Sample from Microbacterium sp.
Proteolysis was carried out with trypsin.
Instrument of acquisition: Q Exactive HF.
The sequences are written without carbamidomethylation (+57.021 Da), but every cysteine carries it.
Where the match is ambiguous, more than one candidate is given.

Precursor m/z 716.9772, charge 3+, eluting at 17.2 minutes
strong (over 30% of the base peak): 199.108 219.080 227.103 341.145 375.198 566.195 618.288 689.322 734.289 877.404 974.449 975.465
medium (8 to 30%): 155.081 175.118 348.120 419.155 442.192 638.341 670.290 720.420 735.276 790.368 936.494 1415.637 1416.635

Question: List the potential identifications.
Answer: {"M(+15.99)AEAM(+15.99)PAPENTPSTAGADAER": "almost certain"}

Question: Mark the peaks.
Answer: [(155.08, "b(2)-CH4SO"), (175.12, "y(1)"), (199.11, "internal TP"), (219.08, "b(2)"), (227.10, "internal PE"), (341.15, "internal PEN"), (348.12, "b(3)"), (375.20, "y(3)"), (419.16, "b(4)"), (442.19, "internal PENT"), (566.20, "b(5)"), (618.29, "y(6)"), (670.29, "b(7)-CH4SO"), (689.32, "y(7)"), (734.29, "b(7)"), (790.37, "y(8)"), (877.40, "y(9)"), (974.45, "y(10)"), (1415.64, "y(14)"), (1416.64, "y(14) iso1")]

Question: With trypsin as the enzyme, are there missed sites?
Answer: The peptide contains none.